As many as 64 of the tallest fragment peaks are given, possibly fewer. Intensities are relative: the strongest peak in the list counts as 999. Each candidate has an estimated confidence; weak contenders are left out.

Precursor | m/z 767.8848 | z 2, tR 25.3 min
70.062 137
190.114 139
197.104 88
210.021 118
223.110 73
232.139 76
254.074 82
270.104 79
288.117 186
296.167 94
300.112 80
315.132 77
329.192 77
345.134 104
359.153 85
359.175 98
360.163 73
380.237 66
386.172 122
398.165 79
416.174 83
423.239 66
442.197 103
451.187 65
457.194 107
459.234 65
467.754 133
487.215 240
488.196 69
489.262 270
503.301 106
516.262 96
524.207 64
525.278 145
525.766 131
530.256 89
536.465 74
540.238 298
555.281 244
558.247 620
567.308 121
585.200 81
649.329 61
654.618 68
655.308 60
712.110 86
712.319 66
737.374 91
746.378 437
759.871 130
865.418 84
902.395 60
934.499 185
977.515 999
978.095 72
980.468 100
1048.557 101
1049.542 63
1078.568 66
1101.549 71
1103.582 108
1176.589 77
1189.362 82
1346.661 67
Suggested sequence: ATDAGAAPGPK(+43.01)PEPGR
Confidence: 90%
Calculated monoisotopic mass: 1533.7536 Da
Intensity explained: 49%
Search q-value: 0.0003
Organism: Haloferax mediterranei
Precursor neutral mass: 1533.755 Da
Annotated peaks: 70.062 imm(P), 232.139 y2, 270.104 b3-H2O, 288.117 b3, 329.192 y3, 359.153 b4, 398.165 b5-H2O, 416.174 b5, 487.215 b6, 489.262 y9++, 516.262 y10-NH3++, 530.256 b12-H2O++, 540.238 b7-H2O, 555.281 y5, 558.247 b7, 649.329 int. PGPK(+43.01)PE, 655.308 b8, 712.319 b9, 977.515 y9, 980.468 b11, 1048.557 y10, 1176.589 y12

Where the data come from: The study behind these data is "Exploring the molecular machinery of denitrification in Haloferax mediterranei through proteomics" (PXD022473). Organism of origin: Haloferax mediterranei ATCC 33500. Enzymatic digestion was performed using trypsin. Fragmentation = CID.